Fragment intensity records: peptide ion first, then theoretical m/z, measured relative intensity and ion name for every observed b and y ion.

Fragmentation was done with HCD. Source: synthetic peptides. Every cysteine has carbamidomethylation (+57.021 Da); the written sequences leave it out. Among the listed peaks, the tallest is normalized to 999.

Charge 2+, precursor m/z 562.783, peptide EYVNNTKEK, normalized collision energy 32
- 147.113 (962) "y1"
- 276.155 (198) "y2"
- 293.113 (536) "b2"
- 367.196 (123) "y6++"
- 404.250 (122) "y3"
- 416.730 (299) "y7++"
- 498.261 (205) "y8++"
- 505.298 (168) "y4"
- 619.341 (315) "y5"
- 733.384 (999) "y6"
- 832.452 (882) "y7"

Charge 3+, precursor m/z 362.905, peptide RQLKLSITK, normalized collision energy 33
- 147.113 (525) "y1"
- 248.160 (999) "y2"
- 281.184 (15) "y5++"
- 285.167 (681) "b2"
- 320.219 (288) "b5++"
- 361.245 (169) "y3"
- 363.735 (165) "b6++"
- 398.251 (689) "b3"
- 420.277 (18) "b7++"
- 448.277 (461) "y4"
- 526.346 (761) "b4"
- 561.361 (195) "y5"
- 639.430 (88) "b5"
- 689.456 (35) "y6"
- 726.462 (127) "b6"

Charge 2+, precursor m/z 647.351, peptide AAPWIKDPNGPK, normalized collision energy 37
- 143.081 (75) "b2"
- 147.113 (88) "y1"
- 240.134 (106) "b3"
- 244.166 (107) "y2"
- 301.187 (174) "y3"
- 415.230 (39) "y4"
- 426.214 (35) "b4"
- 512.283 (999) "y5"
- 527.788 (95) "y9++"
- 576.314 (176) "y10++"
- 627.310 (215) "y6"
- 755.405 (418) "y7"
- 868.489 (462) "y8"
- 1054.568 (174) "y9"
- 1151.621 (41) "y10"

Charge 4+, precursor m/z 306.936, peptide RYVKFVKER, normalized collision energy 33
- 175.119 (910) "y1"
- 216.632 (10) "y3++"
- 266.166 (49) "y4++"
- 304.162 (939) "y2"
- 320.172 (999) "b2"
- 339.700 (109) "y5++"
- 347.705 (228) "b5++"
- 397.240 (27) "b6++"
- 403.748 (50) "y6++"
- 419.240 (296) "b3"
- 432.257 (813) "y3"
- 531.325 (605) "y4"
- 547.335 (461) "b4"
- 678.393 (455) "y5"
- 694.404 (64) "b5"
- 806.488 (12) "y6"

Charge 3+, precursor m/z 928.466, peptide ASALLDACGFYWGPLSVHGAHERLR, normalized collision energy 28
- 175.119 (78) "y1"
- 230.114 (138) "b3"
- 343.198 (223) "b4"
- 456.282 (61) "b5"
- 488.265 (56) "y8++"
- 571.309 (42) "b6"
- 686.384 (48) "y12++"
- 714.895 (141) "y13++"
- 807.934 (191) "y14++"
- 889.466 (225) "y15++"
- 963.000 (157) "y16++"
- 991.511 (540) "y17++"
- 1071.526 (527) "y18++"
- 1107.045 (650) "y19++"
- 1164.558 (999) "y20++"
- 1221.100 (564) "y21++"
- 1277.642 (93) "y22++"

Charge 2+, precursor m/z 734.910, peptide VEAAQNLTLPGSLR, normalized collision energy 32
- 175.119 (80) "y1"
- 229.118 (390) "b2"
- 288.203 (26) "y2"
- 300.155 (339) "b3"
- 371.193 (82) "b4"
- 372.224 (6) "y7++"
- 375.235 (20) "y3"
- 432.257 (42) "y4"
- 499.251 (41) "b5"
- 529.309 (999) "y5"
- 613.294 (29) "b6"
- 642.393 (278) "y6"
- 726.378 (48) "b7"
- 743.441 (709) "y7"
- 827.426 (11) "b8"
- 856.525 (293) "y8"
- 970.568 (492) "y9"
- 1098.627 (256) "y10"
- 1169.664 (139) "y11"
- 1240.701 (144) "y12"
- 1369.743 (15) "y13"

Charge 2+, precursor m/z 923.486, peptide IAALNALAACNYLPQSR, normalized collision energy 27
- 175.119 (28) "y1"
- 185.128 (81) "b2"
- 256.166 (224) "b3"
- 262.151 (43) "y2"
- 369.250 (46) "b4"
- 390.210 (21) "y3"
- 483.293 (77) "b5"
- 487.262 (999) "y4"
- 554.330 (209) "b6"
- 600.346 (158) "y5"
- 646.824 (8) "y11++"
- 667.414 (71) "b7"
- 682.343 (2) "y12++"
- 738.451 (50) "b8"
- 763.410 (58) "y6"
- 795.906 (7) "y14++"
- 809.488 (30) "b9"
- 831.425 (4) "y15++"
- 877.453 (97) "y7"
- 969.519 (11) "b10"
- 1037.483 (254) "y8"
- 1083.562 (12) "b11"
- 1108.520 (426) "y9"
- 1179.557 (543) "y10"
- 1246.625 (69) "b12"
- 1292.642 (266) "y11"
- 1359.709 (38) "b13"
- 1363.679 (130) "y12"
- 1477.722 (156) "y13"
- 1590.806 (13) "y14"
- 1661.843 (10) "y15"